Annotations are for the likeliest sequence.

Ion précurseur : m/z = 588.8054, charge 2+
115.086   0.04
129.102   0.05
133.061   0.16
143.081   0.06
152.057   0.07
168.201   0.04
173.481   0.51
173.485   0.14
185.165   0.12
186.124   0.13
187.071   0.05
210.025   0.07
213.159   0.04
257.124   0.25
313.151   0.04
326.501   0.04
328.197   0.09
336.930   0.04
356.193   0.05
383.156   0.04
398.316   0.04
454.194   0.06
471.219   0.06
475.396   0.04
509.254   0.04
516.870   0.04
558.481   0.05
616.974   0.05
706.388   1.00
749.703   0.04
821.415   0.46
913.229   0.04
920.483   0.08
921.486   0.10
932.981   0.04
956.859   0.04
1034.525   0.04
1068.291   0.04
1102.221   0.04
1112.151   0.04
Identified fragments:
mz,ion
115.086,a2
143.081,b2
257.124,b3
328.197,y3-NH3
356.193,b4
454.194,b5-NH3
471.219,b5
509.254,y9-NH3^2
706.388,y6
821.415,y7
920.483,y8
1034.525,y9
Top candidate: AANVDPYTVAR
ID confidence: 75%
Other candidates: n/a
Observed mass: 1175.596 Da

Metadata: Derived from Chlamydomonas reinhardtii. The sample: material: soluble secretome of mating gametes; extract: SDS-PAGE gel slice, tryptic digest. Cleaved with trypsin. Instrument and fragmentation method: Orbitrap Fusion, HCD.